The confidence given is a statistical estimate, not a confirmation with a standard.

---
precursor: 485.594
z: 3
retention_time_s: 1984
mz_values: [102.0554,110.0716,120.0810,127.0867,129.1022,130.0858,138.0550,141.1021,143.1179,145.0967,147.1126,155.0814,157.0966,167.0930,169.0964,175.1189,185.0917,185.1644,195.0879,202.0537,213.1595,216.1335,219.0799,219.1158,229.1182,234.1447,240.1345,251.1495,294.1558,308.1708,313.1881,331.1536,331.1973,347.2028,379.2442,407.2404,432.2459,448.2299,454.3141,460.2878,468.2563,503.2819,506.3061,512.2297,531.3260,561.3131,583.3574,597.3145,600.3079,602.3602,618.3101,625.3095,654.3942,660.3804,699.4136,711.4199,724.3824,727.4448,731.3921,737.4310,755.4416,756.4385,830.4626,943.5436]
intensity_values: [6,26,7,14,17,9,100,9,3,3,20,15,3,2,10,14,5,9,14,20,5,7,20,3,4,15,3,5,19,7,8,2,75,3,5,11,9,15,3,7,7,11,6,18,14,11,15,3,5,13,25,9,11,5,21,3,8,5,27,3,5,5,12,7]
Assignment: AM[+15.9949]VGHLVLDATPSK [99%]
PTMs: oxidation on M2
Formula: C63H107N17O20S
Explained intensity: 59%
Bond coverage: 10 of 13
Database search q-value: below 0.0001
Observed mass: 1453.760 Da
Marked peaks:
m/z 110.0716: immonium H
m/z 129.1022: y1-H2O
m/z 130.0858: y1-NH3
m/z 147.1126: y1
m/z 155.0814: b2-CH4SO
m/z 157.0966: y3-H2O++
m/z 167.0930: GH-CO internal
m/z 185.0917: PS internal
m/z 185.1644: LV-CO internal
m/z 195.0879: GH internal
m/z 213.1595: LV internal
m/z 216.1335: y2-H2O
m/z 219.0799: b2
m/z 229.1182: LD internal
m/z 234.1447: y2
m/z 251.1495: HL internal
m/z 294.1558: VGH internal
m/z 308.1708: GHL internal
m/z 313.1881: y3-H2O
m/z 331.1973: y3
m/z 407.2404: VGHL internal
m/z 432.2459: y4
m/z 448.2299: b5-CH4SO
m/z 503.2819: y5
m/z 512.2297: b5
m/z 561.3131: b6-CH4SO
m/z 597.3145: a6
m/z 618.3101: y6
m/z 625.3095: b6
m/z 660.3804: b7-CH4SO
m/z 724.3824: b7
m/z 731.3921: y7
m/z 830.4626: y8
m/z 943.5436: y9

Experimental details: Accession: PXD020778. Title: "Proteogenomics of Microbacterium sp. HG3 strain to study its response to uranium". The sample material stems from Microbacterium sp. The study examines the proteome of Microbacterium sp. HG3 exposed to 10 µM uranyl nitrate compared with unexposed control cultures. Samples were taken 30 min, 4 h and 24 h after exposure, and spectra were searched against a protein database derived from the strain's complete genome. The protein sample was treated with trypsin for digestion. What were the spectra measured on? Q Exactive HF.